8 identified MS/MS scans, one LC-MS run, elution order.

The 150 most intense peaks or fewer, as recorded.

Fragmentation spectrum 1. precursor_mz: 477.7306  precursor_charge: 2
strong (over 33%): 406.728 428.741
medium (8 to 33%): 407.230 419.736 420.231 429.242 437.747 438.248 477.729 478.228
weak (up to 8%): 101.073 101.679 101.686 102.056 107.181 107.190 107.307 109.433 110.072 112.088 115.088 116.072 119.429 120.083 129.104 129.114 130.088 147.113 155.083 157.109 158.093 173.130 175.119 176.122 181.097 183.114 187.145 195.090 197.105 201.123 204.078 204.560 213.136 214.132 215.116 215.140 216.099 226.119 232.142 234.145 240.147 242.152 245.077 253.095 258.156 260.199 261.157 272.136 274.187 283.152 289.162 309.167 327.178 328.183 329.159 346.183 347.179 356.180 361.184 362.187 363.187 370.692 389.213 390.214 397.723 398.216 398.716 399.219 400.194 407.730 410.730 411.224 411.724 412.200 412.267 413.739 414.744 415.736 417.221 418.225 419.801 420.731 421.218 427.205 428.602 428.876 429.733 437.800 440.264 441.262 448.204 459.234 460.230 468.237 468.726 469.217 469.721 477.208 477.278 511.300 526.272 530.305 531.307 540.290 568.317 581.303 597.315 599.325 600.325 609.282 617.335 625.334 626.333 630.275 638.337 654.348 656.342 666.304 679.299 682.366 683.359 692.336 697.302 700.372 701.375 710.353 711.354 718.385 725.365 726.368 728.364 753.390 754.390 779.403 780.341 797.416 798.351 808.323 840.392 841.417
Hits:
1. RTS[Phospho]LAGGGR [98%]
Modifications: phosphorylation on S3 | Calculated monoisotopic mass: 953.4444 Da | Precursor mass error: +2.4 ppm | Bonds covered: 8 of 8
Fragment ions:
112.088 imm(R-17)
129.114 a1
157.109 y1-18
158.093 y1-17
175.119 y1
176.122 y1 isotope
214.132 y2-18
215.116 y2-17
232.142 y2
240.147 b2-18
242.152 int. LAG
258.156 b2
272.136 y3-17
289.162 y3
327.178 b3-98
328.183 b3-98 isotope
329.159 y4-17
346.183 y4
400.194 y5-17
417.221 y5
418.225 y5 isotope
428.741 precursor-98^2
429.242 precursor-98^2 isotope
440.264 b4-98
468.726 precursor-18^2
469.217 precursor-17^2
469.721 precursor-17^2 isotope
477.729 precursor^2
478.228 precursor^2 isotope
511.300 b5-98
530.305 y6
531.307 y6 isotope
568.317 b6-98
599.325 y7-98
600.325 y7-98 isotope
609.282 b5
666.304 b6
679.299 y7-18
682.366 b8-98
697.302 y7
700.372 y8-98
701.375 y8-98 isotope
780.341 b8
798.351 y8

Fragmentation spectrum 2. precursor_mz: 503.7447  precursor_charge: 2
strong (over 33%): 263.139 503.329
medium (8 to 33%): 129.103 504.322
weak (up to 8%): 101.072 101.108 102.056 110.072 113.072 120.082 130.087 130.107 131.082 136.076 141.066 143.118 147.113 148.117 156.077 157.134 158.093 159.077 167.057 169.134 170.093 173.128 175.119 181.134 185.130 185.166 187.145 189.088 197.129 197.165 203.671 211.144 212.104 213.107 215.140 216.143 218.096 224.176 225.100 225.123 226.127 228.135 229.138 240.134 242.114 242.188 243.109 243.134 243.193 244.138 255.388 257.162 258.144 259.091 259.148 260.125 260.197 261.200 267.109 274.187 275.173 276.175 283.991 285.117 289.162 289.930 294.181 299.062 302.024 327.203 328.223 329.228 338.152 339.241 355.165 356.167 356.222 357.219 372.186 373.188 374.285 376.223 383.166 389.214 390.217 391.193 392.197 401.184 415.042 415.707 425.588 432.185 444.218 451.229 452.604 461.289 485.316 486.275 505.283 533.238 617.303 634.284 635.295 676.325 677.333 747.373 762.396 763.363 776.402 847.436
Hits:
1. TGTITTFEH [90%]
Modifications: none | Calculated monoisotopic mass: 1005.4767 Da | Precursor mass error: -1.9 ppm | Bonds covered: 7 of 8
Fragment ions:
102.056 imm(E)
110.072 imm(H)
120.082 imm(F)
131.082 a2
141.066 b2-18
156.077 y1
159.077 b2
242.114 b3-18
260.125 b3
267.109 y2-18
285.117 y2
415.707 y7-18^2
432.185 y3
444.218 y8-18^2
533.238 y4
634.284 y5
747.373 y6

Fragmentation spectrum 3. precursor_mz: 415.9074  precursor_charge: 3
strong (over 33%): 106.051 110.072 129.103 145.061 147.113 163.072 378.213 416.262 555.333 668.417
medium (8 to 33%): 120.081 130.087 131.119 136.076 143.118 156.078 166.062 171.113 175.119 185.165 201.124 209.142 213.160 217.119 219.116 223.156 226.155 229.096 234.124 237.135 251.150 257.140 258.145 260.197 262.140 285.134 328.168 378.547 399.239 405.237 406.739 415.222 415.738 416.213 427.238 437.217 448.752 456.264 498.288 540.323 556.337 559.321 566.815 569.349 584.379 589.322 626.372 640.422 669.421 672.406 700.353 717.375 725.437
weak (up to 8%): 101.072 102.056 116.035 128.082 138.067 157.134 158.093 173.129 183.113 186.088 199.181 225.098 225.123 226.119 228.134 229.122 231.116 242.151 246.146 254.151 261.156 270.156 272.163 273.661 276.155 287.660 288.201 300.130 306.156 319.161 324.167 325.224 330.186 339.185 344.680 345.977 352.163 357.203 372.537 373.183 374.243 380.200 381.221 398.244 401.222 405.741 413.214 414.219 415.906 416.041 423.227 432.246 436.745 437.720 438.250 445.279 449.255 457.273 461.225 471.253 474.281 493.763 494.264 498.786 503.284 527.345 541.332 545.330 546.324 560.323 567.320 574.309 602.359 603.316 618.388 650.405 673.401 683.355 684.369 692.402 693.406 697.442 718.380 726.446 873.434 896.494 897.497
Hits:
1. IHVSHLNANIK [99%]
Modifications: none | Calculated monoisotopic mass: 1244.6990 Da | Precursor mass error: +1.1 ppm | Bonds covered: 10 of 10
Fragment ions:
110.072 imm(H)
129.103 y1-18
130.087 y1-17
147.113 y1
223.156 a2
251.150 b2
260.197 y2
287.660 b5^2
374.243 y3
378.213 y10^3
378.547 y10^3 isotope
401.222 b7^2
405.237 y7^2
405.741 y7^2 isotope
415.906 precursor^3
436.745 b8^2
445.279 y4
448.752 y8^2
449.255 y8^2 isotope
493.763 b9^2
494.264 b9^2 isotope
498.288 y9^2
498.786 y9^2 isotope
559.321 y5
560.323 y5 isotope
566.815 y10^2
567.320 y10^2 isotope
574.309 b5
672.406 y6
896.494 y8
897.497 y8 isotope

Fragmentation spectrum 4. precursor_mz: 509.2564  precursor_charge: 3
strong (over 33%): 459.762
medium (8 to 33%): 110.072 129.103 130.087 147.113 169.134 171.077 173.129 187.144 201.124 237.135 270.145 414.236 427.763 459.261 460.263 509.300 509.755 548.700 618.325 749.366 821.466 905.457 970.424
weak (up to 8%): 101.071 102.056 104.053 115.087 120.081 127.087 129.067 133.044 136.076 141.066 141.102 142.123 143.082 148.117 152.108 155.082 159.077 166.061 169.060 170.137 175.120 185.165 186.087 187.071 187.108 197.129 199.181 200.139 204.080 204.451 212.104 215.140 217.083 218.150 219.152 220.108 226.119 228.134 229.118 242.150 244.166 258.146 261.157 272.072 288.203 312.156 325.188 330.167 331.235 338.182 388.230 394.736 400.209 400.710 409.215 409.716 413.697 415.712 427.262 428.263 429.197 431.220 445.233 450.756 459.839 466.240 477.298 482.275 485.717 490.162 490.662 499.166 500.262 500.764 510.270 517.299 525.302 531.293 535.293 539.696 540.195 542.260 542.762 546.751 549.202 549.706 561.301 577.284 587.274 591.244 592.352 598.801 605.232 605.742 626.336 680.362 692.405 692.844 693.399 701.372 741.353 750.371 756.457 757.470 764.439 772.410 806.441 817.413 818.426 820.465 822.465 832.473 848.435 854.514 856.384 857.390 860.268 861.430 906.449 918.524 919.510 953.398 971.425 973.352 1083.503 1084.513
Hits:
1. LTDIINN[Deamidated]DHENVK [95%]
Modifications: deamidation on N7 | Calculated monoisotopic mass: 1524.7420 Da | Precursor mass error: +3.5 ppm | Bonds covered: 8 of 12
Fragment ions:
102.056 imm(E)
110.072 imm(H)
129.103 y1-18
130.087 y1-17
147.113 y1
148.117 y1 isotope
187.144 a2
197.129 b2-18
215.140 b2
312.156 b3-18
330.167 b3
485.717 y8^2
542.260 y9^2
542.762 y9^2 isotope
598.801 y10^2
626.336 y5
741.353 y6
856.384 y7
857.390 y7 isotope
953.398 y8-17
970.424 y8
971.425 y8 isotope
1083.503 y9
1084.513 y9 isotope

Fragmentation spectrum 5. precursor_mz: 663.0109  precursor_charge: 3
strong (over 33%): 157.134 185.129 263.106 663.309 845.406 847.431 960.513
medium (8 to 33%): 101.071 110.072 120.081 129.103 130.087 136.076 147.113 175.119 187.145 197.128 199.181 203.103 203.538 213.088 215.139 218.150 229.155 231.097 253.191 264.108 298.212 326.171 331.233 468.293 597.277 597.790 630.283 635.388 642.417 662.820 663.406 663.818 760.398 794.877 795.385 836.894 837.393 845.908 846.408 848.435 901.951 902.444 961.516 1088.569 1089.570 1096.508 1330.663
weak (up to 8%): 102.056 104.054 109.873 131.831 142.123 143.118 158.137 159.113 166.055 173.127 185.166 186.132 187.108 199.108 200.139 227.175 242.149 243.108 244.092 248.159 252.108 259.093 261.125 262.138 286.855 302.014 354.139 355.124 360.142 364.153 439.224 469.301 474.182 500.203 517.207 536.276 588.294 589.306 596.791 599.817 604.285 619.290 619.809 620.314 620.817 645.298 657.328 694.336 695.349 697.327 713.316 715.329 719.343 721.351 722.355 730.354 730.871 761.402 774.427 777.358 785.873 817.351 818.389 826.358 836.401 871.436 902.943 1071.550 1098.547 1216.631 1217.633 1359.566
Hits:
1. ALITEENQQLSYEHIAK [99%]
Modifications: none | Calculated monoisotopic mass: 1986.0058 Da | Precursor mass error: +2.5 ppm | Bonds covered: 14 of 16
Fragment ions:
101.071 imm(Q)
102.056 imm(E)
110.072 imm(H)
129.103 y1-18
130.087 y1-17
136.076 imm(Y)
147.113 y1
157.134 a2
158.137 a2 isotope
185.129 b2
186.132 b2 isotope
187.145 int. IT-28
197.128 int. IT-18
199.181 int. LI-28
200.139 y2-18
203.103 int. TE-28
213.088 int. TE-18
215.139 int. IT
218.150 y2
227.175 int. LI
231.097 int. TE
242.149 int. QL
243.108 int. NQ
244.092 int. EN
259.093 int. EE
298.212 b3
331.233 y3
360.142 int. TEE
468.293 y4
469.301 y4 isotope
474.182 int. TEEN
517.207 int. SYEH
536.276 y9-17^2
599.817 y10-18^2
657.328 precursor-17^3
721.351 y12-18^2
730.354 y12^2
760.398 y6
761.402 y6 isotope
785.873 y13-18^2
794.877 y13^2
795.385 y13^2 isotope
836.401 y14-18^2
836.894 y14-17^2
837.393 y14-17^2 isotope
845.406 y14^2
845.908 y14^2 isotope
846.408 y14^2 2nd isotope
847.431 y7
848.435 y7 isotope
901.951 y15^2
960.513 y8
961.516 y8 isotope
1071.550 y9-17
1088.569 y9
1089.570 y9 isotope
1216.631 y10
1217.633 y10 isotope
1330.663 y11

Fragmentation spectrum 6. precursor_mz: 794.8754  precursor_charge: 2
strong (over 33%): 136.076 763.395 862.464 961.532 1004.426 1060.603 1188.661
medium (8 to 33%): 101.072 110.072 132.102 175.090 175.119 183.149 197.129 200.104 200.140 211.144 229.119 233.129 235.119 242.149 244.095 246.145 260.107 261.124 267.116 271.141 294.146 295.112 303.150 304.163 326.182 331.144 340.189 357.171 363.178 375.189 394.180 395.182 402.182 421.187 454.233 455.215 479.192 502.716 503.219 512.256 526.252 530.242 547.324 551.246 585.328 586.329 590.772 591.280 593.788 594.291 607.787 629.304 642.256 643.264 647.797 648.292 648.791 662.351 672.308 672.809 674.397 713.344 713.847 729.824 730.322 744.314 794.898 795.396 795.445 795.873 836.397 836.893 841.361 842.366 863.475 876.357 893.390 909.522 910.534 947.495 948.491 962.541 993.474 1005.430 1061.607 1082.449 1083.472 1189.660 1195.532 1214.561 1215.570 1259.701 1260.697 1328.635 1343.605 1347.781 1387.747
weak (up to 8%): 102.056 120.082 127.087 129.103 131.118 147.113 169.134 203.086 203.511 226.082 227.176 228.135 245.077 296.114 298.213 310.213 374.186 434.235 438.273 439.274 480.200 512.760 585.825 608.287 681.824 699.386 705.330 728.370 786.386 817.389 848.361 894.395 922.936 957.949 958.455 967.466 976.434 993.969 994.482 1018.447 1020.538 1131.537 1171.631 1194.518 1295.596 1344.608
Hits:
1. YPYW[Dioxidation]PHQPIENL [90%]
Modifications: dioxidation on W4 | Calculated monoisotopic mass: 1587.7358 Da | Precursor mass error: +0.3 ppm | Bonds covered: 8 of 11
Fragment ions:
101.072 imm(Q)
102.056 imm(E)
110.072 imm(H)
132.102 y1
136.076 imm(Y)
228.135 y2-18
229.119 y2-17
233.129 a2
246.145 y2
261.124 b2
340.189 int. PIE
363.178 int. PHQ
375.189 y3
454.233 int. PIEN
479.192 int. PYW[Dioxidation]
502.716 b7^2
503.219 b7^2 isotope
551.246 b8^2
585.328 y5
586.329 y5 isotope
607.787 b9^2
608.287 b9^2 isotope
642.256 b4
643.264 b4 isotope
672.308 b10^2
672.809 b10^2 isotope
713.344 y11^2
713.847 y11^2 isotope
841.361 int. PYW[Dioxidation]PHQ
842.366 int. PYW[Dioxidation]PHQ isotope
947.495 y8
948.491 y8 isotope
976.434 a7
1004.426 b7
1005.430 b7 isotope
1083.472 b8-18
1214.561 b9
1215.570 b9 isotope
1328.635 y10
1343.605 b10
1344.608 b10 isotope

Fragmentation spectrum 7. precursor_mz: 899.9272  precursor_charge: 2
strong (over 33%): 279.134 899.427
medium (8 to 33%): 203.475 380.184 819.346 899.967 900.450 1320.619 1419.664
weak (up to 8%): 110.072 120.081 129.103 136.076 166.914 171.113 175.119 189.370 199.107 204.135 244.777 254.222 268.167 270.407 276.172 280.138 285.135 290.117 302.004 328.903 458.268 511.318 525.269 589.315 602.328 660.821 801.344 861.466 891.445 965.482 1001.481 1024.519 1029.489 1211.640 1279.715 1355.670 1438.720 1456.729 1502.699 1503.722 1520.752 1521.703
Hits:
1. FHAGASTM[Oxidation]PLSFGVTPY [85%]
Modifications: oxidation on M8 | Calculated monoisotopic mass: 1797.8396 Da | Precursor mass error: +0.1 ppm | Bonds covered: 6 of 16
Fragment ions:
110.072 imm(H)
120.081 imm(F)
136.076 imm(Y)
171.113 int. TP-28
199.107 int. TP
279.134 y2
280.138 y2 isotope
285.135 b2
380.184 y3
801.344 b8-18
819.346 b8
965.482 b10-64
1029.489 b10
1320.619 b13
1355.670 b14-64
1419.664 b14
1456.729 b15-64
1502.699 b15-18
1520.752 b15

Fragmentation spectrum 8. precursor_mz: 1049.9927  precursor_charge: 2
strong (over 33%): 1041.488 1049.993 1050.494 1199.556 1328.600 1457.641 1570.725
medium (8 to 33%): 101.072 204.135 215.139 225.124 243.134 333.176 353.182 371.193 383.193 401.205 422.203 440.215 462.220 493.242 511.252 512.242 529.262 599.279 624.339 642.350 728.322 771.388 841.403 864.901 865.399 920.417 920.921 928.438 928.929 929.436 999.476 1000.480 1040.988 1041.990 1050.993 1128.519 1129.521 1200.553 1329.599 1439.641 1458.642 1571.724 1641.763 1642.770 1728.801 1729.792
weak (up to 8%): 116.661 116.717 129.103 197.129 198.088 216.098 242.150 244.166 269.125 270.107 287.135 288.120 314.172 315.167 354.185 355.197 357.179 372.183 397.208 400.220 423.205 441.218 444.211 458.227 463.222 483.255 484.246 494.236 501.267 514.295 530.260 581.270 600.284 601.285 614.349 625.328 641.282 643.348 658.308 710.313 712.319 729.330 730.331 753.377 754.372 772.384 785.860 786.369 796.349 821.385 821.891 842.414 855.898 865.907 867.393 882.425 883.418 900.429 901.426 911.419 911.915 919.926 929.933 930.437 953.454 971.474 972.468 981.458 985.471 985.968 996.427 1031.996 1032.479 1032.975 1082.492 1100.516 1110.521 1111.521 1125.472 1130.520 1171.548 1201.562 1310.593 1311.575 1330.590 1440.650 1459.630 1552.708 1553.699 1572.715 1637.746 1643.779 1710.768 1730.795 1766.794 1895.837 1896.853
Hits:
1. ELQSALEEAEASLEHEEGK [99%]
Modifications: none | Calculated monoisotopic mass: 2097.9702 Da | Precursor mass error: +0.3 ppm | Bonds covered: 17 of 18
Fragment ions:
101.072 imm(Q)
129.103 y1-18
198.088 int. QS-18
204.135 y2
215.139 a2
216.098 int. QS
225.124 b2-18
242.150 int. LQ
243.134 b2
269.125 int. QSA-18
270.107 int. EAS-18
287.135 int. QSA
288.120 int. EAS
314.172 int. ALE
315.167 y3-18
333.176 y3
353.182 b3-18
354.185 b3-18 isotope
371.193 b3
400.220 int. LQSA
401.205 int. SALE
440.215 b4-18
441.218 b4-18 isotope
444.211 y4-18
458.227 b4
462.220 y4
463.222 y4 isotope
501.267 a5
511.252 b5-18
512.242 b5-17
529.262 b5
581.270 y5-18
599.279 y5
600.284 y5 isotope
601.285 y5 2nd isotope
614.349 a6
624.339 b6-18
642.350 b6
643.348 b6 isotope
710.313 y6-18
728.322 y6
729.330 y6 isotope
730.331 y6 2nd isotope
753.377 b7-18
771.388 b7
785.860 y14^2
821.385 y15^2
821.891 y15^2 isotope
841.403 y7
855.898 y16-18^2
864.901 y16^2
865.399 y16^2 isotope
865.907 y16^2 2nd isotope
882.425 b8-18
900.429 b8
901.426 b8 isotope
911.419 y8-17
919.926 y17-18^2
920.417 y17-17^2
920.921 y17-17^2 isotope
928.438 y8
929.436 y8 isotope
930.437 y8 2nd isotope
953.454 b9-18
971.474 b9
981.458 y9-18
985.471 y18^2
985.968 y18^2 isotope
999.476 y9
1000.480 y9 isotope
1040.988 precursor-18^2
1041.488 precursor-18^2 isotope
1041.990 precursor-18^2 2nd isotope
1049.993 precursor^2
1050.494 precursor^2 isotope
1050.993 precursor^2 2nd isotope
1082.492 b10-18
1100.516 b10
1128.519 y10
1129.521 y10 isotope
1130.520 y10 2nd isotope
1171.548 b11
1199.556 y11
1200.553 y11 isotope
1201.562 y11 2nd isotope
1310.593 y12-18
1311.575 y12-17
1328.600 y12
1329.599 y12 isotope
1439.641 y13-18
1440.650 y13-18 isotope
1457.641 y13
1458.642 y13 isotope
1552.708 y14-18
1553.699 y14-18 isotope
1570.725 y14
1571.724 y14 isotope
1572.715 y14 2nd isotope
1641.763 y15
1642.770 y15 isotope
1643.779 y15 2nd isotope
1710.768 y16-18
1728.801 y16
1729.792 y16 isotope
1730.795 y16 2nd isotope
1766.794 b16
1895.837 b17
1896.853 b17 isotope

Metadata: Sample: Homo sapiens. The peptides result from digestion with trypsin. Fragmentation technique: HCD.